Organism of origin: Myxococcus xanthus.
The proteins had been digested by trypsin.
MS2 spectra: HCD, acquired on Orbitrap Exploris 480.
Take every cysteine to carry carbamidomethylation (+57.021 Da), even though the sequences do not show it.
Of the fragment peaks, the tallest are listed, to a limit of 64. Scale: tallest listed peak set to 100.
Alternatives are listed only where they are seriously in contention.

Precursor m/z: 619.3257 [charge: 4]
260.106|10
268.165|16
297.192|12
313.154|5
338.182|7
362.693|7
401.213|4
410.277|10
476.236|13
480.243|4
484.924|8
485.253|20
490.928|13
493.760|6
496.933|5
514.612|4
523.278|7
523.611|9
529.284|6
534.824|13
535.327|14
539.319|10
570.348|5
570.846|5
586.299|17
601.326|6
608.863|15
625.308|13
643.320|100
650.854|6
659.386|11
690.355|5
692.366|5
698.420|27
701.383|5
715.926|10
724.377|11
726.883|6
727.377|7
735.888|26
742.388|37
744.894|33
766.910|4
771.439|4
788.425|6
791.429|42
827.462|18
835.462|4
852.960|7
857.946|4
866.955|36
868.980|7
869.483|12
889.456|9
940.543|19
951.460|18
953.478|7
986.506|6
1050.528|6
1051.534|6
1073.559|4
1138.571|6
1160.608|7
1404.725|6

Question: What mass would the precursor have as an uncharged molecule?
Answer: 2473.274 Da, the result of (m/z minus 1.00728) times 4.

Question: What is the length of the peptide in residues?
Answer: The peptide has 22 residues.

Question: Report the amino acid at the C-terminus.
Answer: R, that is, arginine.

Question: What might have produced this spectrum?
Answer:
- AEKPVEKPGHQVTSPFVGTFYR (high)

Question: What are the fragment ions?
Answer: 313.154 y5-18^2+ | 338.182 y2 | 362.693 y6-18^2+ | 401.213 b11^3+ | 485.253 y3 | 493.760 y8^2+ | 496.933 b14^3+ | 529.284 b15^3+ | 586.299 y4 | 601.326 b11^2+ | 625.308 y5-18 | 643.320 y5 | 650.854 b12^2+ | 692.366 b13-18^2+ | 701.383 b13^2+ | 724.377 y6-18 | 735.888 b14-18^2+ | 742.388 y6 | 744.894 b14^2+ | 857.946 b16-18^2+ | 866.955 b16^2+ | 889.456 y7 | 986.506 y8 | 1073.559 b10